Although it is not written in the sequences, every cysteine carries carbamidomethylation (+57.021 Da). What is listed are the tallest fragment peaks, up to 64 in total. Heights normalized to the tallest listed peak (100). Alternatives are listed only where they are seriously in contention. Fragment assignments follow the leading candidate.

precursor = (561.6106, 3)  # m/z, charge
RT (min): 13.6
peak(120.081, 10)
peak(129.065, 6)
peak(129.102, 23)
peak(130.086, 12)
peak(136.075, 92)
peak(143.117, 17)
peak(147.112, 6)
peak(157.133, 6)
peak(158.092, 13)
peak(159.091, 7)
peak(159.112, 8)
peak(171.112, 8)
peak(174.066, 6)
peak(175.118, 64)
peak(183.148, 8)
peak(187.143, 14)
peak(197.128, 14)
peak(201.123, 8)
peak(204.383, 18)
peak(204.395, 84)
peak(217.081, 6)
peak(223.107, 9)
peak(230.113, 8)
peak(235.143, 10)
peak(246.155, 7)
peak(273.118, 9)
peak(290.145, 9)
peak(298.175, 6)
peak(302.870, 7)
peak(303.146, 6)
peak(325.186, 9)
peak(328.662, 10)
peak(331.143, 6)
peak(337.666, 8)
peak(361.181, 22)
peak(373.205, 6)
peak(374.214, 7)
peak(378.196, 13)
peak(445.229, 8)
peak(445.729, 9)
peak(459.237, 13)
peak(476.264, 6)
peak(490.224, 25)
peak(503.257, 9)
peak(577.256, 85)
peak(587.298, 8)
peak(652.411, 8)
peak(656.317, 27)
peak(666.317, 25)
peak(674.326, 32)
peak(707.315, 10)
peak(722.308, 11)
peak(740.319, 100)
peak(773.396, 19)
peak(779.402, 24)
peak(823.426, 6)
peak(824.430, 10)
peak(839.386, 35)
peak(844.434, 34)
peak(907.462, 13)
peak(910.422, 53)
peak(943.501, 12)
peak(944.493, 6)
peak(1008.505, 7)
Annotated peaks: 175.118 (y1 +R), 290.145 (y2 +D), 361.181 (y3 +A), 490.224 (y4 +E), 577.256 (y5 +S), 740.319 (y6 +Y), 839.386 (y7 +V), 910.422 (y8 +A), 303.146 (b2 +[Carbamyl]-KM), 459.237 (b4 +GV), 587.298 (b5 +Q), 674.326 (b6 +S), 337.666 (b6++), 773.396 (b7 +V), 844.434 (b8 +A), 943.501 (b9 +V), 158.092 (y1-NH3), 273.118 (y2-NH3), 722.308 (y6-H2O), 656.317 (b6-H2O), 328.662 (b6-H2O++), 378.196 (b7-H2O++), 143.117 (internal VA-CO), 171.112 (internal VA), 217.081 (internal SE), 136.075 (imm(Y))
Putative IDs:
1. [Carbamyl]-KMGVQSVAVYSEADR 55%
Precursor neutral mass: 1681.810 Da

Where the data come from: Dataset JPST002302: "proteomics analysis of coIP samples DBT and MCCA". Sample origin: Mus musculus. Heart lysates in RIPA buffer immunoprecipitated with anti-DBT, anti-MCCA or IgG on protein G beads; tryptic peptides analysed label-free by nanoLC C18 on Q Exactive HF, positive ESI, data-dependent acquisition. Experimental condition: genotype: wild type; treatment: anti-MCCA antibody pull-down. The proteins underwent trypsin digestion. Precursor fragmentation: HCD.